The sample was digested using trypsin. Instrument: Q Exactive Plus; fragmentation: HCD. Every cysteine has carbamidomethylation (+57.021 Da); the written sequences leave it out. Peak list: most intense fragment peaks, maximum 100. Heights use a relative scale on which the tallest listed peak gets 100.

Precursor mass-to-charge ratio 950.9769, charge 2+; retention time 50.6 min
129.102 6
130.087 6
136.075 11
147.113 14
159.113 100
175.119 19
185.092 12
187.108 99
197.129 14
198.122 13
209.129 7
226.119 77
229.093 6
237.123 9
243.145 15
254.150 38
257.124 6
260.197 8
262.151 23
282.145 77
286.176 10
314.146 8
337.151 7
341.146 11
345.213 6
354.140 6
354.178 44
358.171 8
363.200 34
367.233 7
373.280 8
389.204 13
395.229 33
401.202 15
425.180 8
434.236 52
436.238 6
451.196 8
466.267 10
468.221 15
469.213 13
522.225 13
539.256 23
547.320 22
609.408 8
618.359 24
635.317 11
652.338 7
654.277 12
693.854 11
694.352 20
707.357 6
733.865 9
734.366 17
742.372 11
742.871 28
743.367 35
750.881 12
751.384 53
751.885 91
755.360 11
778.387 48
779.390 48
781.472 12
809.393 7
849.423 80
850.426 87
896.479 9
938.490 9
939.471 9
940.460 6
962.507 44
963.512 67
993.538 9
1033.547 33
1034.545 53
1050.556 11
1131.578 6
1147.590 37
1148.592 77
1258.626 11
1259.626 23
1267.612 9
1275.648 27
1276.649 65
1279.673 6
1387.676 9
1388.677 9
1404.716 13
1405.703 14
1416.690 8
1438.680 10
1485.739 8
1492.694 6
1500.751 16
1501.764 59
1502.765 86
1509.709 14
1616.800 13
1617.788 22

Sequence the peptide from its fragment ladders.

The neutral mass calculated from the precursor m/z 950.9769 and charge 2+ is 1899.939 Da.

y ladder, read from the C-terminal end, beginning with water plus a proton (19.018):
y1 175.119: +156.101 = R
y2 262.151: +87.032 = S
y3 363.200: +101.049 = T
y4 434.236: +71.036 = A
y5 547.320: +113.084 = L/I
y6 618.359: +71.039 = A
y7 778.387: +160.028 = C(+57.02)
y8 849.423: +71.036 = A
y9 962.507: +113.084 = L/I
y10 1033.547: +71.040 = A
y11 1147.590: +114.043 = N
y12 1275.648: +128.058 = Q
y14 1500.751: +225.103 = maybe P + Q; order not shown
Remaining mass between the last y ion and MH+: 400.20 = a stretch that the mass alone does not identify

b ions, from the N-terminus, starting at a proton (1.007):
b2 187.108: +186.101 = maybe S + V; order not shown
b3 286.176: +99.068 = V
b4 401.202: +115.026 = D

These steps get as far as [186.101]VD[225.103]QNALACALATSR, leaving the gaps open. L is written for L/I.

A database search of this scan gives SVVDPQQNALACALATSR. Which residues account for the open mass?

- SV: calculated 186.100, observed 186.101
- PQ: calculated 225.111, observed 225.103
Total: 1899.947 Da calculated, 1899.939 Da from the precursor.

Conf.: very strong
Peak annotations: a2 (159.113); b2 (187.108); y8 13C (850.426); y8 (849.423); y4 (434.236); y7 13C (779.390); y7 (778.387); y9 (962.507); PQQ internal (354.178); y11 (1147.590); y3 (363.200); y10 (1033.547); y12 (1275.648); y6 (618.359); y2 (262.151); PQQNA internal (539.256); y5 (547.320); y1 (175.119); y14 (1500.751); PQQN internal (468.221); b4 (401.202); y14²⁺ (750.881); DPQ internal (341.146); y14-NH3²⁺ (742.372); y12-NH3 (1258.626); b3 (286.176); QNA internal (314.146); PQQNAL internal (652.338)